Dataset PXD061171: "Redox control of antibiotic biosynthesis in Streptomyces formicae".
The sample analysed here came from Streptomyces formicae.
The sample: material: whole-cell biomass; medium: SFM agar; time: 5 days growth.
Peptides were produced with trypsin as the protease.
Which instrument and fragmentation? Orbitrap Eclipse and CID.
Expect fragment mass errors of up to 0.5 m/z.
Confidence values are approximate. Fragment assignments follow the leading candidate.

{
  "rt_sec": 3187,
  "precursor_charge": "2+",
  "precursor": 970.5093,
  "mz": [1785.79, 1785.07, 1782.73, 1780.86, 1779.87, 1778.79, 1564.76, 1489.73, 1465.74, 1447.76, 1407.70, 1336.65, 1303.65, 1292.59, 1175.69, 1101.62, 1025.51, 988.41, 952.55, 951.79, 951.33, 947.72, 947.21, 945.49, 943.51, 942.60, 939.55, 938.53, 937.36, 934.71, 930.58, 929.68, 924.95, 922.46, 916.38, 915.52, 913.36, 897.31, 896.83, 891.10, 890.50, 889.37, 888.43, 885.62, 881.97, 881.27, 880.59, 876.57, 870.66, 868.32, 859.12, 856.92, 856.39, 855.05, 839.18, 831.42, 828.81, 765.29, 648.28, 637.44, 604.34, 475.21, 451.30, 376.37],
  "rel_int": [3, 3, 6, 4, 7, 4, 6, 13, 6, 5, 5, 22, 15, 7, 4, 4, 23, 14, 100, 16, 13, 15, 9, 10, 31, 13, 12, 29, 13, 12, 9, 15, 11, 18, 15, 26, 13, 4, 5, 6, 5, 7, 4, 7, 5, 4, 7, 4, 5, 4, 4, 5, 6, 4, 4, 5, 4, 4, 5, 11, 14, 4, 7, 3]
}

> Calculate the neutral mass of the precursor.
1939.004 Da, i.e. (m/z − 1.00728) × 2.

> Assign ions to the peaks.
451.30 -> y1 +K[+304.2071], 637.44 -> y3 +AD, 1025.51 -> y7, 1336.65 -> y10 +PVD, 1465.74 -> y11 +E, 1564.76 -> y12 +V, 376.37 -> b1 +[+304.2071]-A, 475.21 -> b2 +V, 604.34 -> b3 +E, 915.52 -> b6 +PVD, 1101.62 -> b8 +GE, 1303.65 -> b10 +SD, 1489.73 -> b12 +AD, 1447.76 -> y11-18, 916.38 -> b6 iso1

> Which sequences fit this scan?
[+304.2071]-AVEPVDGESDADK[+304.2071]
Probability: 0.99

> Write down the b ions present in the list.
b1, b2, b3, b6, b8, b10 and b12.

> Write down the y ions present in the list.
y1, y3, y7, y10, y11 and y12.

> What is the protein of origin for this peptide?
Nucleoside ABC transporter, periplasmic nucleoside-binding protein (KY5_5018, A0A291QET9), residues 77 to 89.

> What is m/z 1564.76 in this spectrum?
The signal at m/z 1564.76 is annotated y12: the last 12 residues (VEPVDGESDADK), charge 1+.